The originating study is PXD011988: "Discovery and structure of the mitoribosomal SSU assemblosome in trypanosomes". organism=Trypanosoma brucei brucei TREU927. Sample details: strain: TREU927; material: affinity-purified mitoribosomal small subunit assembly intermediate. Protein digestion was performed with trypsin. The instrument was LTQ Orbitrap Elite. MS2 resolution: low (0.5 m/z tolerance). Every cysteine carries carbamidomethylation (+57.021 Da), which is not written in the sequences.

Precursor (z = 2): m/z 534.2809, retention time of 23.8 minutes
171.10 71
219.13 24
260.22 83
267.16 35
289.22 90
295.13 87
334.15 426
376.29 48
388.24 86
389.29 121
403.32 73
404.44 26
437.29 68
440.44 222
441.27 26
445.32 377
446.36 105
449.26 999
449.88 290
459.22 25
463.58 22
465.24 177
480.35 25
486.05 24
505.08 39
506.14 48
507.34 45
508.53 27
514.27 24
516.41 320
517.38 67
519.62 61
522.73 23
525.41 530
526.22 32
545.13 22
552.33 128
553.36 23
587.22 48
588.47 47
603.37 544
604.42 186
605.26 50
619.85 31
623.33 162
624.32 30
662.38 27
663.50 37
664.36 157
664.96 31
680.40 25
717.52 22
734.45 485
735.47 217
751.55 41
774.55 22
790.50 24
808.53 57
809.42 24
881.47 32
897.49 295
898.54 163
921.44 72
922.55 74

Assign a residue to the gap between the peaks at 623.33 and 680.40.
The step is 57.07; glycine (G) has residue mass 57.02 and matches it.

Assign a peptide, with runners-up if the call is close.
GLYMSAGQLK [99%]

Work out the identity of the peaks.
171.10 [b2+], 260.22 [y2+], 334.15 [b3+], 388.24 [y3+], 437.29 [a4+], 440.44 [y8-H2O++], 445.32 [y4+], 446.36 [y4+ iso1], 449.26 [y8++], 465.24 [b4+], 516.41 [y5+], 517.38 [y5+ iso1], 525.41 [prec-H2O++], 552.33 [b5+], 553.36 [b5+ iso1], 603.37 [y6+], 604.42 [y6+ iso1], 623.33 [b6+], 624.32 [b6+ iso1], 662.38 [b7-H2O+], 680.40 [b7+], 734.45 [y7+], 735.47 [y7+ iso1], 808.53 [b8+], 809.42 [b8+ iso1], 897.49 [y8+], 898.54 [y8+ iso1], 921.44 [b9+]

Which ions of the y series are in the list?
y2, y3, y4, y5, y6, y7 and y8.

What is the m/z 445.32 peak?
The ion y4+ accounts for m/z 445.32: the last 4 residues (GQLK), charge 1+.

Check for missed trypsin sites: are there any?
No.

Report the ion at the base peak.
For m/z 449.26, the assignment is y8++: the last 8 residues (YMSAGQLK), charge 2+.